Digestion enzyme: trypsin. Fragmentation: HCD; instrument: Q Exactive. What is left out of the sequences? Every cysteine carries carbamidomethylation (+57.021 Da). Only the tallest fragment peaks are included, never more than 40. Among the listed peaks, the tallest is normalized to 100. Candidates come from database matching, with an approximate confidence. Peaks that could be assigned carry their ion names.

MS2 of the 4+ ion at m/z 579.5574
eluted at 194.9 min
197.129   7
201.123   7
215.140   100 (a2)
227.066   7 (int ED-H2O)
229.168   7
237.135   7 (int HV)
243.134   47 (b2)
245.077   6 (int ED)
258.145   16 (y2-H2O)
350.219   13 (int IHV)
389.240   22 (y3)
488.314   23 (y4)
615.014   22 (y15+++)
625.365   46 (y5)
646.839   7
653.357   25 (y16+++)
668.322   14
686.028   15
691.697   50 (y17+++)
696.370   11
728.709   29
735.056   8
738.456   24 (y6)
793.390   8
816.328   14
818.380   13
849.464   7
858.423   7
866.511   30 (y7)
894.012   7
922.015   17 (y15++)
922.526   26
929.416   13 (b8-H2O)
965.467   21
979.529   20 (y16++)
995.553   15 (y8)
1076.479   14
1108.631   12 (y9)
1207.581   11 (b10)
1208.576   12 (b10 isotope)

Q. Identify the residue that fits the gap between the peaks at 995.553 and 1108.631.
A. With a residue mass of 113.084, leucine or isoleucine (L/I) matches the gap of 113.078.

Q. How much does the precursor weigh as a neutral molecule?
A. The m/z less the proton mass (1.00728), all multiplied by 4, is 2314.200 Da.

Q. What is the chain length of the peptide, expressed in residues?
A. 19 amino acid residues.

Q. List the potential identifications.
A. IEDN(deam)GNFRLFLEQIHVLEK (95%)

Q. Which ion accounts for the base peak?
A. You are looking at a2 at m/z 215.140, which corresponds to the first 2 residues (IE), charge 1+, minus CO.

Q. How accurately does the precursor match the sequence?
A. Calculated m/z: 579.5562; error: +2.0 ppm.